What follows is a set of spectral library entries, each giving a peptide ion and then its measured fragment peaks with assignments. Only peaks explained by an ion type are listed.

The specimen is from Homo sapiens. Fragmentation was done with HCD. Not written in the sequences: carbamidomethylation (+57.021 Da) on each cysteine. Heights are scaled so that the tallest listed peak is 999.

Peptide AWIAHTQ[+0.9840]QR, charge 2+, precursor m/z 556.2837
101.07 33 immonium Q
110.07 280 immonium H
112.09 34 immonium R-NH3
158.09 28 y1-NH3
159.09 96 immonium W
175.12 189 y1
181.11 36 int(AH-CO)
209.10 94 int(AH)
230.13 366 a2
239.11 17 int(HT)
258.12 999 b2
286.15 30 y2-NH3
303.18 201 y2
322.19 29 int(IAH)
326.66 69 y5-H2O^2
335.67 243 y5^2
362.18 76 y6-H2O^2
371.18 131 y6^2
371.21 94 b3
418.72 43 y7-H2O^2
427.73 257 y7^2
432.22 48 y3
442.24 34 b4
512.25 34 y8-NH3^2
520.77 88 y8^2
533.27 299 y4
547.28 69 p-H2O^2
652.32 38 y5-H2O
653.30 33 y5-NH3
670.33 460 y5
723.35 16 y6-H2O
724.34 39 y6-NH3
741.36 780 y6
837.43 28 y7-NH3
854.45 444 y7
Confidence in the match: very high, 98%

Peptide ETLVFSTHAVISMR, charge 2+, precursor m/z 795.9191
110.07 107 immonium H
120.08 48 immonium F
175.12 45 y1
187.14 116 int(TL-CO)
197.13 58 int(TL-H2O)
203.10 43 a2
213.09 271 b2-H2O
215.14 146 int(TL)
231.10 194 b2
326.17 502 b3-H2O
344.18 332 b3
393.19 155 y3
407.22 118 y7^2
415.26 47 a4
425.24 38 b4-H2O
443.25 159 b4
457.74 40 y8^2
501.26 47 y9^2
506.27 135 y4
574.80 193 y10^2
588.31 40 y5-NH3
605.34 63 y5
624.33 238 y11^2
676.38 321 y6
680.88 173 y12^2
786.91 137 p-H2O^2
813.44 335 y7
914.48 272 y8
1001.52 628 y9
1148.59 999 y10
1247.65 258 y11
Confidence in the match: very high, 99%

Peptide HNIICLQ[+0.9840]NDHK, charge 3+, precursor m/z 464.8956
110.07 999 immonium H
129.10 313 y1-H2O
130.09 187 y1-NH3
133.04 323 immonium C(cam)
147.11 240 y1
200.14 65 int(NI-CO)
228.14 50 int(NI)
252.11 254 b2
266.16 22 y2-H2O
284.17 134 y2
347.18 109 b3-H2O
365.19 302 b3
478.28 254 b4
513.24 77 y4
624.28 54 y5-H2O
638.31 103 b5
642.28 95 y5
755.37 100 y6
915.39 46 y7
Confidence in the match: high, 95%

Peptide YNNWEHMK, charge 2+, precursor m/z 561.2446
110.07 25 immonium H
129.10 118 y1-H2O
130.09 37 y1-NH3
136.08 999 immonium Y
147.11 163 y1
250.12 72 a2
261.09 168 b2-NH3
278.11 504 b2
278.15 231 y2
392.15 121 b3
415.21 240 y3
422.69 71 y6^2
471.20 77 y7-NH3^2
479.71 324 y7^2
526.24 33 y4-H2O
552.24 91 p-H2O^2
552.73 722 p-NH3^2
578.23 31 b4
730.33 290 y5
844.37 775 y6
941.39 84 y7-NH3
958.42 235 y7
975.38 100 b7
Confidence in the match: very high, 99%

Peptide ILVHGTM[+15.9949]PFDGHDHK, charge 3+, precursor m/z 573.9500
110.07 141 immonium H
129.10 116 y1-H2O
147.11 58 y1
199.18 439 a2
227.18 624 b2
266.16 162 y2-H2O
284.17 503 y2
297.14 121 y5^2
326.24 49 b3
360.16 60 int(PFD)
384.71 105 b7^2
463.30 118 b4
465.54 161 y12^3
467.72 61 y8-H2O^2
476.72 264 y8^2
498.56 377 y13^3
536.26 157 y4
552.62 331 p-CH4SO^3
567.95 999 p-H2O^3
593.28 175 y5
629.27 231 y11^2
665.80 121 y12-CH4SO^2
688.79 138 y12-H2O^2
697.80 596 y12^2
708.31 352 y6
718.84 466 b13^2
738.33 164 y13-H2O^2
747.34 411 y13^2
768.41 319 b7
787.37 134 b14^2
803.88 64 y14^2
804.38 117 y14^2 M+1
952.43 213 y8
Confidence in the match: very high, 99%

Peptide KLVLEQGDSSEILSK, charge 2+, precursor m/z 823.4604
129.10 999 y1-H2O
130.09 169 y1-NH3
147.11 331 y1
234.15 590 y2
242.19 168 b2
323.25 133 b3-H2O
341.26 284 b3
347.23 467 y3
460.32 270 y4
583.38 286 b5
763.43 296 y7
814.46 324 p-H2O^2
883.50 193 b8
935.47 569 y9
1046.51 260 y10-NH3
1063.53 416 y10
1168.59 135 b11-H2O
1186.60 775 b11
1192.57 494 y11
1299.69 441 b12
1305.66 691 y12
1404.73 349 y13
1517.81 141 y14
Confidence in the match: very high, 99%